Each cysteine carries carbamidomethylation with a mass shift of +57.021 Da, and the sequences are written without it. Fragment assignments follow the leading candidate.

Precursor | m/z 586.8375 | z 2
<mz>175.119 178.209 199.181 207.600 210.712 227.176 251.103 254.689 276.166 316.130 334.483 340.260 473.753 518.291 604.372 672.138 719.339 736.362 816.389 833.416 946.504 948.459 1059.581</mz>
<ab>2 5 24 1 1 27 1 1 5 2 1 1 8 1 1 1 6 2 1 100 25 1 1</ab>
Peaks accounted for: y1 175.119 | a2 199.181 | b2 227.176 | y2 276.166 | internal PW[+31.9898] 316.130 | b3 340.260 | y7++ 473.753 | y4 518.291 | y5-NH3 719.339 | y5 736.362 | y6-NH3 816.389 | y6 833.416 | y7 946.504 | y8 1059.581
Likeliest peptide: LLLPW[+31.9898]LETR [good, 90%]
Mass error: +0.3 ppm | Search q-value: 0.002

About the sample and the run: Organisms in this study: Spodoptera frugiperda and Trichoplusia ni. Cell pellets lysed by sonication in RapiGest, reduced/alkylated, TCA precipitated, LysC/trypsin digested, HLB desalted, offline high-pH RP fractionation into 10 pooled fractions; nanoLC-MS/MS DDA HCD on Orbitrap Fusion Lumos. Sample conditions: strain: High Five; material: cells; extract: tryptic peptides, high pH reversed-phase prefractionated; method: MaxQuant Andromeda peak list, HCD FTMS. Proteolytic enzyme: trypsin. These are deconvoluted peaks, so an ion of higher charge, the precursor included, can appear at its 1+ m/z.